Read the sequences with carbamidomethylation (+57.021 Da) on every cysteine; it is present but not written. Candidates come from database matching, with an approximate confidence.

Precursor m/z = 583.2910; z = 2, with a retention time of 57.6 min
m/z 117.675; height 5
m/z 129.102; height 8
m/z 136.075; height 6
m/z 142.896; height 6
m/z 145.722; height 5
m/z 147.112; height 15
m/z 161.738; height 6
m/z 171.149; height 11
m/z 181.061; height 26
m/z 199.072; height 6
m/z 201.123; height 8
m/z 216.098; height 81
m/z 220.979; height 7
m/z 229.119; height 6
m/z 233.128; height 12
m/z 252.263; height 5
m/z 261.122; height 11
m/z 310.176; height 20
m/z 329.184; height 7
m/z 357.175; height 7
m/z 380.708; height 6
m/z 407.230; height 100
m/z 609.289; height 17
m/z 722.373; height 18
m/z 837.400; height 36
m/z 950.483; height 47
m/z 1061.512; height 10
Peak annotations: y1 at 147.11, y2 at 310.18, y3 at 407.23, y5 at 609.29, y6 at 722.37, y7 at 837.40, y8 at 950.48, b2 at 216.10, b3 at 329.18, y1-H2O at 129.10, y9-NH3 at 1061.51, b2-NH3 at 199.07, internal IS at 201.12, internal LD at 229.12, internal PY-CO at 233.13, internal PY at 261.12, internal QLD at 357.18, immonium Y at 136.08
Candidate sequences: {"SQLDISDPYK": "99%"}
Mods: none; Chemical formula: C51H80N12O19; Calculated mass: 1164.5663 Da; Matched intensity: 84%; Backbone bonds with an ion: 7 of 9; Source protein: Interferon regulatory factor 4 (IRF4, Q15306); Residues: 114-123; Organism: Homo sapiens; Precursor neutral mass: 1164.567 Da

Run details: In terms of species, the sample is from Homo sapiens. Conditions of this sample: strain: OSU-CLL; material: cells; treatment: alkyne-tagged analog 19; time: 2 h; extract: click-chemistry biotin azide streptavidin pull-down, tryptic digest. Enzyme used for proteolysis: trypsin. Instrument: Orbitrap Fusion Lumos (fragmentation by HCD).